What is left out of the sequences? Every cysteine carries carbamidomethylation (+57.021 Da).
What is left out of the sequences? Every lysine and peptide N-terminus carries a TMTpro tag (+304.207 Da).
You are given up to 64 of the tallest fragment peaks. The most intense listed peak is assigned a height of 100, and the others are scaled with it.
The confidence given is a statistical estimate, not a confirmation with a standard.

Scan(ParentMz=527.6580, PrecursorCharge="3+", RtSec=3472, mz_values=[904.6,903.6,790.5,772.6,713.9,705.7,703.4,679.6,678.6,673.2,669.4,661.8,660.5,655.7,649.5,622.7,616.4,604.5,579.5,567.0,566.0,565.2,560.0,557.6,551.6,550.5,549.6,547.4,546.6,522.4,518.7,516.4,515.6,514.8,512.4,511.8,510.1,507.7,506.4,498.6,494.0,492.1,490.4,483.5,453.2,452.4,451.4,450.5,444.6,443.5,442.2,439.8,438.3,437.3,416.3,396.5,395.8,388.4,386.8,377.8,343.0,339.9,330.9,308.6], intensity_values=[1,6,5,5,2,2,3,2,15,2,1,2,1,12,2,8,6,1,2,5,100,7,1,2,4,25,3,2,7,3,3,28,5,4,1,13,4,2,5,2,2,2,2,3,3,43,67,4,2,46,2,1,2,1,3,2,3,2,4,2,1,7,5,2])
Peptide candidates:
1. DPVSSLQVK, probability 99%
Modifications: only the fixed ones
Theoretical neutral mass: 1579.9431 Da
Bond coverage: 6 of 8
Source protein: NADH dehydrogenase [ubiquinone] 1 alpha subcomplex assembly factor 4 (NDUFAF4, Q9P032)
Stretches of unproven order: D1-V3
Peak identities: 395.8 is b5 2+ | 443.5 is b6-H2O 2+ | 451.4 is y1 | 483.5 is y6 2+ | 516.4 is b7 2+ | 550.5 is y2 | 551.6 is y2 M+1 | 566.0 is b8 2+ | 616.4 is b3 | 678.6 is y3 | 679.6 is y3 M+1 | 703.4 is b4 | 790.5 is b5 | 903.6 is b6 | 904.6 is b6 M+1

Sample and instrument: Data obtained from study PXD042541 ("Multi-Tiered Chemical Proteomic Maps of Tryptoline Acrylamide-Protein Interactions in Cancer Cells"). The sample is from Homo sapiens. Conditions of this sample: strain: Ramos; material: cells. Cleavage enzyme: trypsin. Method used for fragmentation: CID. Fragment m/z values are accurate only to about 0.5.